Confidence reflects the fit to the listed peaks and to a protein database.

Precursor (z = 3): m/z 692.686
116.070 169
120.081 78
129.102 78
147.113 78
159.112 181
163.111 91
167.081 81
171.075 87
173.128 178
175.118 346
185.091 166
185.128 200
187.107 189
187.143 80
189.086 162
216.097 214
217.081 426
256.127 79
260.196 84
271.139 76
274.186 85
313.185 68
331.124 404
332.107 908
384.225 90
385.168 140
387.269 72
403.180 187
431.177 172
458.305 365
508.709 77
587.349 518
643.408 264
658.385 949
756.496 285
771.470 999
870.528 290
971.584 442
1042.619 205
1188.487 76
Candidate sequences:
* TDDVAGDGTTTATVLAQ(+0.98)ALVR - high, 99%
Formula: C86H146N24O35; Share of listed intensity explained: 71%; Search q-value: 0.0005; Order not shown by the fragments: T1-D2, A5-T11
What each peak is:
116.070 169 unassigned
120.081 78 unassigned
129.102 78 unassigned
147.113 78 unassigned
159.112 181 unassigned
163.111 91 unassigned
167.081 81 unassigned
171.075 87 unassigned
173.128 178 unassigned
175.118 346 y1
185.091 166 unassigned
185.128 200 internal LA
187.107 189 unassigned
187.143 80 unassigned
189.086 162 a2
216.097 214 unassigned
217.081 426 b2
256.127 79 unassigned
260.196 84 unassigned
271.139 76 unassigned
274.186 85 y2
313.185 68 unassigned
331.124 404 internal GDGT
332.107 908 b3
384.225 90 unassigned
385.168 140 unassigned
387.269 72 y3
403.180 187 a4
431.177 172 b4
458.305 365 y4
508.709 77 unassigned
587.349 518 y5
643.408 264 unassigned
658.385 949 y6
756.496 285 unassigned
771.470 999 y7
870.528 290 y8
971.584 442 y9
1042.619 205 y10
1188.487 76 b13-H2O

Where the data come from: Sample conditions: organism: Mycobacterium smegmatis; material: cell lysate immunoprecipitate; treatment: anti-FLAG pull-down; time: 12 h growth. Protease for the digest: trypsin. Mass spectrometer: orbitrap. Fragmentation method: HCD.